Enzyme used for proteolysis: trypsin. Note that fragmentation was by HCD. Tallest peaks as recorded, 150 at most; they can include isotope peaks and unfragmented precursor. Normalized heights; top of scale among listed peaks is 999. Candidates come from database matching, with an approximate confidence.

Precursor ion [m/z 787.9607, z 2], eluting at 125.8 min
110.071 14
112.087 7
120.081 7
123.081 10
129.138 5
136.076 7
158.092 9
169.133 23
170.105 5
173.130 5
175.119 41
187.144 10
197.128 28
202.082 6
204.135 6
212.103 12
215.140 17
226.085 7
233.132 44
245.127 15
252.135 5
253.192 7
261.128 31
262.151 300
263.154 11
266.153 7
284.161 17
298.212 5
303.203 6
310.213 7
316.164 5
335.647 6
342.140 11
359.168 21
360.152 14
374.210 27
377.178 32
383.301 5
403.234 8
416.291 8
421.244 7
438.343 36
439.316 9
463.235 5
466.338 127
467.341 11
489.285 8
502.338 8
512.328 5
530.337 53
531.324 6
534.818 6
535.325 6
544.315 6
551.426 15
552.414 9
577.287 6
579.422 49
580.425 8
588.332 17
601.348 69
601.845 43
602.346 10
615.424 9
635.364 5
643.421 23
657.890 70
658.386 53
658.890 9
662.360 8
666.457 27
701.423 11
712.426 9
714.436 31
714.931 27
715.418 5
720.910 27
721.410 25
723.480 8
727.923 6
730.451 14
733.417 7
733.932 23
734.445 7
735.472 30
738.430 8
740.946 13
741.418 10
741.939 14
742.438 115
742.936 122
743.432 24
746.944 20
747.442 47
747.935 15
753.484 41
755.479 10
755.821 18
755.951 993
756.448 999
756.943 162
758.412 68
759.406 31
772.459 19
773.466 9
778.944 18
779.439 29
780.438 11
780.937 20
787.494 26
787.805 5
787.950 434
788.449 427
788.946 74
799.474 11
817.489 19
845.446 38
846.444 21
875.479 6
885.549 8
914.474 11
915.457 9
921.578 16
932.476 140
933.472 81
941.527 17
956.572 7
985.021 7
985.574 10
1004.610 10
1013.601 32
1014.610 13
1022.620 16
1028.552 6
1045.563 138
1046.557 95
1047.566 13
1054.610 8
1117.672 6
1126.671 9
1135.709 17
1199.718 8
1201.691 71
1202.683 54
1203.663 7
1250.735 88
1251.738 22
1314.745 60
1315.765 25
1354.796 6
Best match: LTSFIGAIAIGD[Carbamidomethyl]LVK
Match confidence: 0.35
Precursor neutral mass: 1573.907 Da
Matched peaks: 120.081 -> F immonium, 187.144 -> a2+, 197.128 -> b2-H2O+, 215.140 -> b2+, 284.161 -> b3-H2O+, 544.315 -> b5-H2O+, 588.332 -> y5+, 701.423 -> y6+, 772.459 -> y7+, 773.466 -> y7+ iso1, 885.549 -> y8+, 956.572 -> y9+, 1013.601 -> y10+, 1014.610 -> y10+ iso1